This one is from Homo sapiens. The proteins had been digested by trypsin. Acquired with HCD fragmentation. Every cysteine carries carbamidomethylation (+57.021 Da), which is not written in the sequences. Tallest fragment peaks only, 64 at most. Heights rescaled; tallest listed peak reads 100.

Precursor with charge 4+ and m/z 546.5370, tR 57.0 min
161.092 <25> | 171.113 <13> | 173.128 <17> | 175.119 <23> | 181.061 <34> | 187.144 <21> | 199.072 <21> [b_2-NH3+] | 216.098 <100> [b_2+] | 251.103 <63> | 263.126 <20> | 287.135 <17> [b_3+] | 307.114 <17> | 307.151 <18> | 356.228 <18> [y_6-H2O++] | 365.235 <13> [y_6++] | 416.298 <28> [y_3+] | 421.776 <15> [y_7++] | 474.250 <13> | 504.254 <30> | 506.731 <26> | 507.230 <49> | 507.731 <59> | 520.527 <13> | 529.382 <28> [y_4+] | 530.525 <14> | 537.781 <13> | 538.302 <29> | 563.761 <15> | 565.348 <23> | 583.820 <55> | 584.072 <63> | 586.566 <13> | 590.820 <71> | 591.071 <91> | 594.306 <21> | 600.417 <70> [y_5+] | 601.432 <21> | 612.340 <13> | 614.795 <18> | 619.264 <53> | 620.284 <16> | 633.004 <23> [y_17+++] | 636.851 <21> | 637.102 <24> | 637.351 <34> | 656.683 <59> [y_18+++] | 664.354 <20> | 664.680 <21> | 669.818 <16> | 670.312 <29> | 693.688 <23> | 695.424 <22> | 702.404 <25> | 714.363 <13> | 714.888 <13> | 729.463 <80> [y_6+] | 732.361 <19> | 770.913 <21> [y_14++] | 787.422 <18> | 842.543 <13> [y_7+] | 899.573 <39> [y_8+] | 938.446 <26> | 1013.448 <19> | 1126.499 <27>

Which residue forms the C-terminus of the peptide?
K, lysine.

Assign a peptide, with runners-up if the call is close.
SQAVQEHASTNMGLEAIIRK [99%]

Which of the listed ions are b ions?
b2 and b3.

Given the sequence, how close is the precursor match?
The calculated value is m/z 546.5364, and the resulting error is +1.1 ppm.